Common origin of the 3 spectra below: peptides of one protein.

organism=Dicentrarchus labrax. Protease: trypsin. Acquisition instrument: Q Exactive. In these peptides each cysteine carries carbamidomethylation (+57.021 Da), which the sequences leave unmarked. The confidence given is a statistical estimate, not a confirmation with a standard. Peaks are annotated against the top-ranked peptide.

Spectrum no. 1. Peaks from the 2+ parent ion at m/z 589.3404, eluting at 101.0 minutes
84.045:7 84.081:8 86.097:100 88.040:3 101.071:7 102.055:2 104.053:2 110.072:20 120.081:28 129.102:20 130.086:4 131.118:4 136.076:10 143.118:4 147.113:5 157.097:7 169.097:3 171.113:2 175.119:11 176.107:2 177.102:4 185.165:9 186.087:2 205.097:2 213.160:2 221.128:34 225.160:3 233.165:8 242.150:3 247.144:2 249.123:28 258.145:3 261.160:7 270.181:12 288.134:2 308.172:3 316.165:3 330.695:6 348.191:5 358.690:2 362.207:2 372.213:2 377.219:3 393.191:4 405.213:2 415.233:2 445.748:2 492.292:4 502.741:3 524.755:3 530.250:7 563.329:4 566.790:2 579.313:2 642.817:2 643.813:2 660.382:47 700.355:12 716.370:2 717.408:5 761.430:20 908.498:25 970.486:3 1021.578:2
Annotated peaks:
  175.119 y1 +R
  492.292 y4 +FVA
  563.329 y5 +A
  660.382 y6 +P
  330.695 y6++
  761.430 y7 +T
  908.498 y8 +F
  1021.578 y9 +I
  157.097 b2 +GV
  270.181 b3 +I
  372.213 y7-H2O++
  445.748 y8-H2O++
  129.102 a2
  143.118 VA-CO internal
  169.097 PA internal
  171.113 VA internal
  185.165 VI-CO internal
  213.160 VI internal
  221.128 FT-CO internal
  233.165 IF-CO internal
  247.144 FV internal
  249.123 FT internal
  261.160 IF internal
  316.165 PAF internal
  362.207 IFT internal
  415.233 PAFV internal
  86.097 imm. L/I
  120.081 imm. F
Assignment: GVIFTPAFVAR - high, 99%

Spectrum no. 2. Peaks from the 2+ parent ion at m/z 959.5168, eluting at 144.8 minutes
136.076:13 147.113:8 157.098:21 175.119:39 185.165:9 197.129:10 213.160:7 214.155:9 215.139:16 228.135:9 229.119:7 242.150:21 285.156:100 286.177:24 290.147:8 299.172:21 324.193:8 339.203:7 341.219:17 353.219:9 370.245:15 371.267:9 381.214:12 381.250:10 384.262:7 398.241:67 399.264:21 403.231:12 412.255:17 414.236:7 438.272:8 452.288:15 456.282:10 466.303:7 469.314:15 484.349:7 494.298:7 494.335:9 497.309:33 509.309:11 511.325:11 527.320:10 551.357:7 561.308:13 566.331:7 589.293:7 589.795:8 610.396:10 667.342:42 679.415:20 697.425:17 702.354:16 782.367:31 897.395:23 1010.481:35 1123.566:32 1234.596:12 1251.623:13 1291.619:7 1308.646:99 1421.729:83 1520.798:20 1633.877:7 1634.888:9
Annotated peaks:
  175.119 y1 +R
  290.147 y2 +D
  403.231 y3 +L
  667.342 y5 +TY
  782.367 y6 +D
  897.395 y7 +D
  1010.481 y8 +I
  1123.566 y9 +L
  1251.623 y10 +Q
  1308.646 y11 +G
  1421.729 y12 +L
  1520.798 y13 +V
  1633.877 y14 +L
  157.098 b2 +GV
  285.156 b3 +Q
  398.241 b4 +L
  497.309 b5 +V
  610.396 b6 +L
  1234.596 y10-NH3
  1291.619 y11-NH3
  381.214 b4-NH3
  370.245 a4
  469.314 a5
  185.165 LV-CO internal
  213.160 LV internal
  214.155 QL-CO internal
  228.135 VQ internal
  229.119 ID internal
  242.150 QL internal
  299.172 LGQ internal
  341.219 VQL internal
  412.255 LGQL internal
  136.076 imm. Y
  1634.888 y14 13C
Assignment: GVQLVLGQLIDDTYLDR - high, 99%

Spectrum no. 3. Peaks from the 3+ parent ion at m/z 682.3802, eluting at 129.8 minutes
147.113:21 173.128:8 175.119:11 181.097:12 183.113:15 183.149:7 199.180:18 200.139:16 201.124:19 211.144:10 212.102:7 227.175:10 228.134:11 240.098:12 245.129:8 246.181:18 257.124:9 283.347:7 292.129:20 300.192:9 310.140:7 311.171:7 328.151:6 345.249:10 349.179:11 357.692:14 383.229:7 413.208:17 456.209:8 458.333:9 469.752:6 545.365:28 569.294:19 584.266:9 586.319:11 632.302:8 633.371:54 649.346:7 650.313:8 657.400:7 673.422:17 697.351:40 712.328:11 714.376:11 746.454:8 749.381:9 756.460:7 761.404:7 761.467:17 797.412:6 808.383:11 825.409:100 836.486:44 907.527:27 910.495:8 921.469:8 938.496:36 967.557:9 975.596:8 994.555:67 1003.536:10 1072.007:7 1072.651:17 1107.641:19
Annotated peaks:
  147.113 y1 +K
  246.181 y2 +V
  345.249 y3 +V
  173.128 y3++
  458.333 y4 +L
  545.365 y5 +S
  673.422 y6 +Q
  836.486 y7 +Y
  907.527 y8 +A
  994.555 y9 +S
  1107.641 y10 +L
  211.144 b2 +IP
  569.294 b5 +TEQ
  697.351 b6 +Q
  825.409 b7 +Q
  938.496 b8 +L
  808.383 b7-NH3
  921.469 b8-NH3
  183.149 a2
  797.412 a7
  910.495 a8
  183.113 LS-H2O internal
  199.180 LL-CO internal
  201.124 LS internal
  227.175 LL internal
  257.124 QQ internal
  292.129 YQ internal
  300.192 SLV internal
  310.140 PTE-H2O internal
  328.151 PTE internal
  456.209 PTEQ internal
  584.266 PTEQQ internal
  712.328 PTEQQQ internal
Assignment: IPTEQQQLLSAYQSLVVK - high, 99%

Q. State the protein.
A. E3 UFM1-protein ligase 1 (ufl1, A0A8C4GM53).

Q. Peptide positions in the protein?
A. GVQLVLGQLIDDTYLDR (106-122), GVIFTPAFVAR (175-185), IPTEQQQLLSAYQSLVVK (723-740).

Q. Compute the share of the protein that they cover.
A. Residue count: 46 covered of 797 total (6%).